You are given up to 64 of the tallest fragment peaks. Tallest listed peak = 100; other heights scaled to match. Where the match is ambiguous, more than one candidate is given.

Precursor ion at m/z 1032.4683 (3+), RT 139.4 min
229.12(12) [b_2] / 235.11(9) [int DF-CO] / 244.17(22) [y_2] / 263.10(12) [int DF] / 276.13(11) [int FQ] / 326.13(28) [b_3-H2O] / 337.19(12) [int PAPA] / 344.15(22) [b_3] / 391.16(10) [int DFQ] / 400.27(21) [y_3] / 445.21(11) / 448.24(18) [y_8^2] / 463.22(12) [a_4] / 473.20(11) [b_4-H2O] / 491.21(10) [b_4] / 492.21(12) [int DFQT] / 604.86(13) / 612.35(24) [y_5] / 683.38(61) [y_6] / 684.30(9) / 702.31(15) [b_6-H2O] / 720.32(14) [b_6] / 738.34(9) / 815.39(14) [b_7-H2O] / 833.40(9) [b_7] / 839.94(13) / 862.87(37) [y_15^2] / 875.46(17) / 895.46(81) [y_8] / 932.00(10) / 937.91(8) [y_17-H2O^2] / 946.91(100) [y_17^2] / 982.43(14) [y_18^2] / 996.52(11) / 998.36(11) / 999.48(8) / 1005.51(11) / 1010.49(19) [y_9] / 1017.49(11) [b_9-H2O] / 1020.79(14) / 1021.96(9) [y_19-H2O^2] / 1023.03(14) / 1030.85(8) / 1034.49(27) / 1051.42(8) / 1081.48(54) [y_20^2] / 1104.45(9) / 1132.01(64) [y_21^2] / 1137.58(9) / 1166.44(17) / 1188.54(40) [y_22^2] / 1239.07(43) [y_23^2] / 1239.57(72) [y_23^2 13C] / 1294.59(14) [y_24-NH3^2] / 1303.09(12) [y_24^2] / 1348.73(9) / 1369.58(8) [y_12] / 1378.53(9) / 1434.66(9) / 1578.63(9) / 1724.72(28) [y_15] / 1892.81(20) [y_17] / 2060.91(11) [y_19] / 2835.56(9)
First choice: EVDFQTLTTPAPAPEEEDDDPDAPDRPK
Match confidence: very strong
Mods: none; Chemical formula: C132H199N33O53; Theoretical neutral mass: 3094.3891 Da; Intensity explained: 79%; Backbone bonds with an ion: 18 of 27; Protein match: Transcription initiation factor TFIID subunit 5 (Taf5, P49846); Position in protein: 281-308; Neutral mass: 3094.383 Da; Residues whose order the peaks leave open: E1-V2, P12-A13, P14-E16, E17-D19, P21-D22, P24-D25, P27-K28

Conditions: The analysed material came from Drosophila melanogaster. Conditions of this sample: strain: S2R+; material: cells; genotype: control knockdown (lacZ dsRNA). The proteins were cleaved with trypsin. The measurements used Q Exactive Plus as the mass spectrometer and HCD for fragmentation.